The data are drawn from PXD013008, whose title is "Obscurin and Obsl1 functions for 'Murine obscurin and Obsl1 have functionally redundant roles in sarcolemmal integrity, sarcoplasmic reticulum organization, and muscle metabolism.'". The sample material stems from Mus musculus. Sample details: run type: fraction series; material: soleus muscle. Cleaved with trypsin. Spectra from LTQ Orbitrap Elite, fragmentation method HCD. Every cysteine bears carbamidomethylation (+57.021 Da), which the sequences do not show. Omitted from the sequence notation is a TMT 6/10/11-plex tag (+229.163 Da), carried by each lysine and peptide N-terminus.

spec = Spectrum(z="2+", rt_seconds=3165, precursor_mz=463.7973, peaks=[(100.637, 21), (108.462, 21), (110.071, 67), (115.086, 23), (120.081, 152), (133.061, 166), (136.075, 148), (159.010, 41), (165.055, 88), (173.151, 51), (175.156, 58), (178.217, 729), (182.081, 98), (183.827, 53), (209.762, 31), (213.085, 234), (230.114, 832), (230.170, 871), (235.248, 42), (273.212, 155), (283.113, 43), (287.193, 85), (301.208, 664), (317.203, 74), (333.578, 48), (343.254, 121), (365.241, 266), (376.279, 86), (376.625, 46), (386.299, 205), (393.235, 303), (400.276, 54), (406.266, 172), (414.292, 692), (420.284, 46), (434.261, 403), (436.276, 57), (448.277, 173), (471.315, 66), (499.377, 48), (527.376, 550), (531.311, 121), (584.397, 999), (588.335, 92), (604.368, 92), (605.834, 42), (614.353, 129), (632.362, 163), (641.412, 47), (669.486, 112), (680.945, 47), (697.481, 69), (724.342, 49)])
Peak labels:
133.06: y1
213.09: y2-NH3
230.11: y2
230.17: whole tag
273.21: a1
301.21: b1
386.30: a2
414.29: b2
499.38: a3
527.38: b3
584.40: b4
669.49: a5
697.48: b5
Sequence: AILGLPN 0.98
PTMs: only the fixed ones | Elemental formula: C40[13C]4H76N9[15N]O11 | Precursor error: +0.1 ppm | Bonds covered: 6 of 6 | Observed mass: 925.580 Da | Order not fixed by the main ion series: none